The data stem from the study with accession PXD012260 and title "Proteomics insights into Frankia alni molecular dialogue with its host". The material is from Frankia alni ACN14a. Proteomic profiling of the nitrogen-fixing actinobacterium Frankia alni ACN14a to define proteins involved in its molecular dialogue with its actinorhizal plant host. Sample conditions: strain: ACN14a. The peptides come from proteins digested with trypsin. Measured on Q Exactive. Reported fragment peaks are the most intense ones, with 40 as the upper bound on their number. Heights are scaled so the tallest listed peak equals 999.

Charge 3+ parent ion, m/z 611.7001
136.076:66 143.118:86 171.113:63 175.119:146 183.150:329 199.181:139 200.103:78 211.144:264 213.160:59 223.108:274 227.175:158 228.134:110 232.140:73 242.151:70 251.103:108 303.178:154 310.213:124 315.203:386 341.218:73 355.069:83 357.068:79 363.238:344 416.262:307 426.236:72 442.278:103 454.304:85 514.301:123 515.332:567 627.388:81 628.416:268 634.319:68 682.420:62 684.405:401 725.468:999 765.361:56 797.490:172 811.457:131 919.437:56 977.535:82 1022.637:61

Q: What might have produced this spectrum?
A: LIVQLDEPSLPLVLAGR
ID confidence: 0.99

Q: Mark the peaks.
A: y1 (175.119), y2 (232.140), y3 (303.178), y4 (416.262), y5 (515.332), y6 (628.416), y7 (725.468), y7++ (363.238), y10 (1022.637), b2 (227.175), b4 (454.304), b6 (682.420), b7 (811.457), b9-H2O (977.535), a2 (199.181), LP-CO internal (183.150), LP internal (211.144), IV internal (213.160), VQ internal (228.134), QL internal (242.151), PLV internal (310.213), IVQ internal (341.218)

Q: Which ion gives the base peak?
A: The identity of the m/z 725.468 peak is y7: the last 7 residues (PLVLAGR), charge 1+.

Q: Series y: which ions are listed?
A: y1, y2, y3, y4, y5, y6, y7 and y10.

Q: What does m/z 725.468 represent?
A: m/z 725.468: y7, the last 7 residues (PLVLAGR), charge 1+.